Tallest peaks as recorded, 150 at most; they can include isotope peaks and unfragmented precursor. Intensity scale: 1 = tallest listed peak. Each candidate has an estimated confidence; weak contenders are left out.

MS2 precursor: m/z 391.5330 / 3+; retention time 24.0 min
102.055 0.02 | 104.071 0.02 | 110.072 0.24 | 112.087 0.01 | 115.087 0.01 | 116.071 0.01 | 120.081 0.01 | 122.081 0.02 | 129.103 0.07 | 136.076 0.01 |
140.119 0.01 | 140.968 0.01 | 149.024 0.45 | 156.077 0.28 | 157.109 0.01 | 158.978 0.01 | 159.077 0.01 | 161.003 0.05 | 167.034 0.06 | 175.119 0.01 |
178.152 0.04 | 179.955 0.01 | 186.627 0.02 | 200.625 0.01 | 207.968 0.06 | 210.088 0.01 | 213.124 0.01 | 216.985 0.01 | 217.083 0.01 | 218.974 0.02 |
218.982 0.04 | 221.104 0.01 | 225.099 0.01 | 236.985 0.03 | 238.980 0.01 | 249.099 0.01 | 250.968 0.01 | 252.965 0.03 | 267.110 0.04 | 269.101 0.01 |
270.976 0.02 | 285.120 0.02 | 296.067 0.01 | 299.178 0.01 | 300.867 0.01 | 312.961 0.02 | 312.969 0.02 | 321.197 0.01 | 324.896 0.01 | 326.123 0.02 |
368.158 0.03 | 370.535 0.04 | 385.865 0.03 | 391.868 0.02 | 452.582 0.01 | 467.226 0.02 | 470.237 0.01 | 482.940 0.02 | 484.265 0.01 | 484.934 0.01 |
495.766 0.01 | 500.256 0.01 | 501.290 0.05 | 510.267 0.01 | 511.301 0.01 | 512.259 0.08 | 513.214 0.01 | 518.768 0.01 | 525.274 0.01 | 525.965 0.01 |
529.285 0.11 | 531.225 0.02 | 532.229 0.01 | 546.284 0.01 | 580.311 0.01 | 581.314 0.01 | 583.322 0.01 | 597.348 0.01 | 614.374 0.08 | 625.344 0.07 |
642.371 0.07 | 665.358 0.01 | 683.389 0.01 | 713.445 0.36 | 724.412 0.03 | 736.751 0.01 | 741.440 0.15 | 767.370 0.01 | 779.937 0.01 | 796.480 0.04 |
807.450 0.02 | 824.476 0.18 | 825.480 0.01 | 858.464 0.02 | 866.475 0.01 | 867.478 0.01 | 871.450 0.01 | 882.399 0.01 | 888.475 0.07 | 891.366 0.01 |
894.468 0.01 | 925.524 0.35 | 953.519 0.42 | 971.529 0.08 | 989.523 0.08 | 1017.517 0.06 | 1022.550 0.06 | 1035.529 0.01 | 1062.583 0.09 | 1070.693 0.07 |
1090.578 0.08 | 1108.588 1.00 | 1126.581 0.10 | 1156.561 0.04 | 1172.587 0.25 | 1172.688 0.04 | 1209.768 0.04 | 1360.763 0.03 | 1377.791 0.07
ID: RRSEIVM(ox)EH [confident]
PTMs: oxidation on M7
Monoisotopic mass: 1171.5768 Da
Taxon: Homo sapiens
Order not fixed by the main ion series: none
Interpreted peaks:
- 156.08: y1
- 285.12: y2
- 531.23: y4
- 157.11: b2++
- 200.63: b3++
- 529.29: b4
- 642.37: b5
- 741.44: b6
- 888.48: b7
- 1017.52: b8
- 267.11: y2-H2O
- 368.16: y3-CH4SO
- 467.23: y4-CH4SO
- 513.21: y4-H2O
- 580.31: y5-CH4SO
- 512.26: b4-NH3
- 625.34: b5-NH3
- 724.41: b6-NH3
- 824.48: b7-CH4SO
- 871.45: b7-NH3
- 953.52: b8-CH4SO
- 500.26: b8-H2O++
- 501.29: a4
- 614.37: a5
- 713.45: a6
- 989.52: a8
- 1172.59: parent
- 102.06: Imm-E
- 110.07: Imm-H
- 112.09: Imm-R-NH3
- 532.23: y4 M+1
- 581.31: y5-CH4SO M+1
- 825.48: b7-CH4SO M+1

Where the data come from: Organism: Homo sapiens. Conditions of this sample: strain: HCT116; material: colon cancer cells. Measurement was carried out with no protease digestion. The spectra were recorded on Orbitrap Fusion Lumos.